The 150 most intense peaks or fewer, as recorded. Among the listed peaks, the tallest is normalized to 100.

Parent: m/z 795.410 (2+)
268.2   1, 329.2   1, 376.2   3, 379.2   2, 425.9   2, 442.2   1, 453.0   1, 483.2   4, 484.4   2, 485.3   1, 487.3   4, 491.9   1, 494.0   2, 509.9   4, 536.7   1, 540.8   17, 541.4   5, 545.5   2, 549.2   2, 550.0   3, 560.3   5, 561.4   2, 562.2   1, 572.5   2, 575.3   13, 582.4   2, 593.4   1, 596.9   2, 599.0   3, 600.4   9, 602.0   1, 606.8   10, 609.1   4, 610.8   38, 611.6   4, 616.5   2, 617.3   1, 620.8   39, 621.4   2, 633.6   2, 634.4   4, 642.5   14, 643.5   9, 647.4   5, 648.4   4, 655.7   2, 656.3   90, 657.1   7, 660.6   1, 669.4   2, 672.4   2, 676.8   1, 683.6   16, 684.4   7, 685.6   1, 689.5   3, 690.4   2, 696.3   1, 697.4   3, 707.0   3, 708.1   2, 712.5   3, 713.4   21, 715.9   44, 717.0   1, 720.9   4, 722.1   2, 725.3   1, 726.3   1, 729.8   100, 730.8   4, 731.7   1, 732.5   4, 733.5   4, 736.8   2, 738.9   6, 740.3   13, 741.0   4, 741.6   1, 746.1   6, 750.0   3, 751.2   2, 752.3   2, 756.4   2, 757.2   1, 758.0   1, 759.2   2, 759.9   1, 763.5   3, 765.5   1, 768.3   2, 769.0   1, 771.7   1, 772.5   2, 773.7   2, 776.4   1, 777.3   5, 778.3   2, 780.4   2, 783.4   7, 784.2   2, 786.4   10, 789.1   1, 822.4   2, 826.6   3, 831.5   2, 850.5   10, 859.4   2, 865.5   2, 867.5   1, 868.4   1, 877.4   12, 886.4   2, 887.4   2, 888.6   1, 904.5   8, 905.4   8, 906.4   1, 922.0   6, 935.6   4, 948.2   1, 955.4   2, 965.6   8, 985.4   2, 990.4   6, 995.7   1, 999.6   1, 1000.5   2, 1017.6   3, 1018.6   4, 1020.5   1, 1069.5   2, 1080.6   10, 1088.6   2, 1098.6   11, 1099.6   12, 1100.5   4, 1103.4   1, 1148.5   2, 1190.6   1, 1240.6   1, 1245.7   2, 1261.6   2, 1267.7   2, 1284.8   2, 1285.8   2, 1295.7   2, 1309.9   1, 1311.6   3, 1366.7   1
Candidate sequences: {"(tmt)-VASILHDDC(cam)AFL": "high, 99%"}
Formula: C68[13C]4H113N16[15N]O21S
Calculated monoisotopic mass: 1588.8122 Da
Explained intensity: 43%
Taxon: Rattus norvegicus
Precursor neutral mass: 1588.805 Da
Termini: one end was not made by the enzyme
Peaks accounted for: b11^2 729.8; b10^2 656.3; b9^2 620.8; b5 713.4; b8^2 540.8; y6 740.3; y7 877.4; precursor-18^2 786.4; b8 1080.6; b6 850.5; b4 600.4; b7 965.6; y8 990.4; b3 487.3; b10 1311.6; a4 572.5; y11 1261.6

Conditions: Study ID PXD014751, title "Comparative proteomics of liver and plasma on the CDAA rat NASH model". The sample analysed here came from Rattus norvegicus. Sample conditions: strain: Han Wistar (RjHan:WI); time: 12 weeks on diet; diet: CDAA and CSAA animals mixed in one TMT plex. Enzyme used for proteolysis: trypsin. Spectra were acquired by CID fragmentation; the instrument was Orbitrap Fusion Lumos. The fragment scans are low resolution (about ±0.5 m/z).